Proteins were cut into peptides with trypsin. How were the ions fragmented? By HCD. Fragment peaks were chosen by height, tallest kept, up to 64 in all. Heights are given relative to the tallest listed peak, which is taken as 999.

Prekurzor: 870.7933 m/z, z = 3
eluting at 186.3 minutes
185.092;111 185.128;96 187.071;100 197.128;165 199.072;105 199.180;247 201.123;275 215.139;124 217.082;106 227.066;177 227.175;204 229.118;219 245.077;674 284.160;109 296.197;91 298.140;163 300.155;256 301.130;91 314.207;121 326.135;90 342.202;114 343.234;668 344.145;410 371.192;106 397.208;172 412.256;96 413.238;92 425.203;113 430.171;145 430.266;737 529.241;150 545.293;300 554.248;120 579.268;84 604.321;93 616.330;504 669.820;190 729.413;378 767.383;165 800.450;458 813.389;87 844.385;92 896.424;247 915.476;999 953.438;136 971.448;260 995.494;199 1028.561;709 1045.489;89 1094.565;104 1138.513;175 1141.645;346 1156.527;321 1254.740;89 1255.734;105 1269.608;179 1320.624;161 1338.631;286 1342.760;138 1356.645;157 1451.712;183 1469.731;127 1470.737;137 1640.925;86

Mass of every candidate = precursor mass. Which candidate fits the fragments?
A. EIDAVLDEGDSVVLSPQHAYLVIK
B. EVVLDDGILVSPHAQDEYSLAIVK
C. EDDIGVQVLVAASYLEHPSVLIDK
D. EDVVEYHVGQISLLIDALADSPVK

Option D, EDVVEYHVGQISLLIDALADSPVK.

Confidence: very strong
Assigned peaks: 343.23 [y3+], 430.27 [y4+], 545.29 [y5+], 616.33 [y6+], 729.41 [y7+], 800.45 [y8+], 915.48 [y9+], 1028.56 [y10+], 1141.65 [y11+], 1254.74 [y12+], 245.08 [b2+], 344.15 [b3+], 971.45 [b8+], 1156.53 [b10+], 1269.61 [b11+], 1356.65 [b12+], 1469.73 [b13+], 412.26 [y4-H2O+], 413.24 [y4-NH3+], 300.16 [y6-NH3++], 227.07 [b2-H2O+], 326.14 [b3-H2O+], 425.20 [b4-H2O+], 554.25 [b5-H2O+], 953.44 [b8-H2O+], 1138.51 [b10-H2O+], 1338.63 [b12-H2O+], 669.82 [b12-H2O++], 1451.71 [b13-H2O+], 217.08 [a2+], 185.09 [int SP], 185.13 [int AL], 187.07 [int DA], 197.13 [int PV], 199.18 [int LL-CO], 201.12 [int IS], 227.18 [int LL], 229.12 [int VE], 284.16 [int SPV], 296.20 [int ISL-H2O], 301.13 [int YH], 314.21 [int ISL], 342.20 [int LID], 371.19 [int DALA], 430.17 [int EYH], 529.24 [int VEYH], 1255.73 [y12+ isotope], 1470.74 [b13+ isotope]